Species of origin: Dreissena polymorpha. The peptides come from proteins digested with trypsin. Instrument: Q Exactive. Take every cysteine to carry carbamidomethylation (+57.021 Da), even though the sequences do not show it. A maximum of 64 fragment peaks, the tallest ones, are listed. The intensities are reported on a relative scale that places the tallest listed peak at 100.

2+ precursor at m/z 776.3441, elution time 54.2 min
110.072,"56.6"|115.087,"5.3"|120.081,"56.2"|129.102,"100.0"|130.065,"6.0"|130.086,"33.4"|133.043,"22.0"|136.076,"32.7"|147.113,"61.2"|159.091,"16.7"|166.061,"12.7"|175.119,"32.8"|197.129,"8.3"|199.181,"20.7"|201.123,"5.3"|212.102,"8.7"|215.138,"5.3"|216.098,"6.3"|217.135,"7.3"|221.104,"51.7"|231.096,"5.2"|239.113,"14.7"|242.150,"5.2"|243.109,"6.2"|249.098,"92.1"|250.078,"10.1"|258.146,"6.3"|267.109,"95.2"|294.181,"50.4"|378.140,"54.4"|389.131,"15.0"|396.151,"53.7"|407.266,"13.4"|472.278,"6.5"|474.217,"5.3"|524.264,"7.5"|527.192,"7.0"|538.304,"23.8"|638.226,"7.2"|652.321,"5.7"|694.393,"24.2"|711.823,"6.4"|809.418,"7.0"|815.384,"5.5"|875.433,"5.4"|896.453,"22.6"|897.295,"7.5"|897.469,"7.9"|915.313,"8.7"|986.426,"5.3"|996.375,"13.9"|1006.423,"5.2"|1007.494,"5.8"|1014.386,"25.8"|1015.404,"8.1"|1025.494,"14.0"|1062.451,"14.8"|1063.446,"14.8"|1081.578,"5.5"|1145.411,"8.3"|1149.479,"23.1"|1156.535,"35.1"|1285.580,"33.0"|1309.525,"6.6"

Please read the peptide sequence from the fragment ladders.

From precursor m/z 776.3441 and charge 2+, the neutral mass comes to 1550.674 Da.

Series: y; read from: C-terminus; start: water plus a proton (19.018):
y1 147.113: +128.095 = K
y2 294.181: +147.068 = F
y3 407.266: +113.085 = L/I
y4 538.304: +131.038 = M
y? 694.393: +156.089 = a gap that may be R, or G + V (this step gives no order)
y? 809.418: +115.025 = D
y? 896.453: +87.035 = S
y? 1025.494: +129.041 = E
y? 1156.535: +131.041 = M
y? 1285.580: +129.045 = E
Intact peptide (MH+) less the final y ion: 266.10 = a gap that may be E + H (this step gives no order)

With a proton (1.007) as the starting point, the b ladder from the N-terminus reads:
b2 267.109: +266.102 = a gap that may be E + H (this step gives no order)
b3 396.151: +129.042 = E
b4 527.192: +131.041 = M
b? 915.313: +388.121 = unidentified residues
b? 1014.386: +99.073 = V
b? 1145.411: +131.025 = M
Beyond the last b ion, up to the whole peptide (MH+, less water): 388.26 = unidentified residues

Across the two ladders, b 915.313 to the complement of y 694.393: 57.02 = G

Partial sequence: <gap 266.102>EMESDGVMLFK. Leu and Ile weigh the same, so both are written L.

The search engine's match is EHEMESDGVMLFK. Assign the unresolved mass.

EH weighs 266.102, for the gap of 266.102.
Peptide mass: 1550.675 Da (calculated).

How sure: very high, 99%
Matched peaks: 110.072 immonium H, 120.081 immonium F, 129.102 y1-H2O, 130.086 y1-NH3, 147.113 y1, 239.113 a2, 249.098 b2-H2O, 267.109 b2, 294.181 y2, 378.140 b3-H2O, 389.131 ESDG internal, 396.151 b3, 407.266 y3, 527.192 b4, 538.304 y4, 638.226 b5-H2O, 694.393 y6, 711.823 y12(2+), 809.418 y7, 896.453 y8, 897.295 b8-H2O, 915.313 b8, 996.375 b9-H2O, 1007.494 y9-H2O, 1014.386 b9, 1025.494 y9, 1145.411 b10, 1156.535 y10, 1285.580 y11